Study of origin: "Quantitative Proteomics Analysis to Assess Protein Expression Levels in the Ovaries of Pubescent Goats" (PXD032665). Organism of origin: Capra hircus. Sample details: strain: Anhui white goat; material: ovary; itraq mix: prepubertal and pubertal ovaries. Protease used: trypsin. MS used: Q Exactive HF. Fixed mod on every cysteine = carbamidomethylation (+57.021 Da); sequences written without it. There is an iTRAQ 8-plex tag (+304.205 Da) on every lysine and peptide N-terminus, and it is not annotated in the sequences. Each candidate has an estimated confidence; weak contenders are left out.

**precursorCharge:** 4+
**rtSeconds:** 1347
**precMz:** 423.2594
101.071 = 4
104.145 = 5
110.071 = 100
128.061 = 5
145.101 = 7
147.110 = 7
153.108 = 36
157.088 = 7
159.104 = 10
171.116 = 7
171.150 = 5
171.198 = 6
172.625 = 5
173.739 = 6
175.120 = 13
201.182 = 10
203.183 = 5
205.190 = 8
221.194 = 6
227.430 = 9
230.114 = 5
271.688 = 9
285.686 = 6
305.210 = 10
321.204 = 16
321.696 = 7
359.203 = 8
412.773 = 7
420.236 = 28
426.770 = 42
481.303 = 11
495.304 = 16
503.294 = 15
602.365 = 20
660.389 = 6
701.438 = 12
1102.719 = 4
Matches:
1. DKHVVTQVR | 99%
Modified residues: only the fixed ones
Elemental formula: C60[13C]14H128N22[15N]2O20
Mass error: -3.7 ppm
Share of listed intensity explained: 53%
Cleavages seen: 6 of 8
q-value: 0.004
Stretches of unproven order: T6-V8
Peak labels:
101.071 Q immonium
110.071 H immonium
175.120 y1
230.114 int(TQ)
420.236 b1
426.770 b2(2+)
495.304 b3(2+)
503.294 y4
602.365 y5
701.438 y6